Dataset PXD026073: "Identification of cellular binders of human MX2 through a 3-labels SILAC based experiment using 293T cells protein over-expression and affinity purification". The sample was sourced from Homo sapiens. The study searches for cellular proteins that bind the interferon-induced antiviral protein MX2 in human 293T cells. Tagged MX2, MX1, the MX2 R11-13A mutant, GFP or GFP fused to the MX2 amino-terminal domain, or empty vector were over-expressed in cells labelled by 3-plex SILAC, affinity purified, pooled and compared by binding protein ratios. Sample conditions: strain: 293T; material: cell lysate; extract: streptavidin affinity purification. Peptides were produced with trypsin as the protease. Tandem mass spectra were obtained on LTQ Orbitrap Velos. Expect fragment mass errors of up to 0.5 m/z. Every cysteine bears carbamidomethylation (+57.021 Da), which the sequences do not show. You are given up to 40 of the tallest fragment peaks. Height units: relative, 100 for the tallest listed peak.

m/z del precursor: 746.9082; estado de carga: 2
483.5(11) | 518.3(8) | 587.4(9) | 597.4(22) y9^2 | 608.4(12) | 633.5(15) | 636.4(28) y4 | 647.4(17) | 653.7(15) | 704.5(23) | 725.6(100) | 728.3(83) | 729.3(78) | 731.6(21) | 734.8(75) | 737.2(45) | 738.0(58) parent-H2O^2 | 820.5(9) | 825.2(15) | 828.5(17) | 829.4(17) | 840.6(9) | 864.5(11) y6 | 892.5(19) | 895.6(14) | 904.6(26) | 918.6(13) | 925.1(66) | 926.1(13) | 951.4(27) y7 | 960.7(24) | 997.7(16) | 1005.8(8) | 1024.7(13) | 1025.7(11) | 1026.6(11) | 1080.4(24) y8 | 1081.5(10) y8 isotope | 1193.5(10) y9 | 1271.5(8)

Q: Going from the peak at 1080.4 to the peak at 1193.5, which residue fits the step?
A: The spacing of 113.1 matches leucine or isoleucine (L/I), whose residue mass is 113.1.

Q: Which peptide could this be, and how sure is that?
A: VSILESLDK(+8)WER(+10) (confidence 99%)

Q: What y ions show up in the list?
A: y4, y6, y7, y8 and y9.

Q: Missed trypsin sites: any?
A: No missed cleavages.

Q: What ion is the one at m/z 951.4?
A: What appears at m/z 951.4 is y7, namely the last 7 residues (SLDKWER), charge 1+.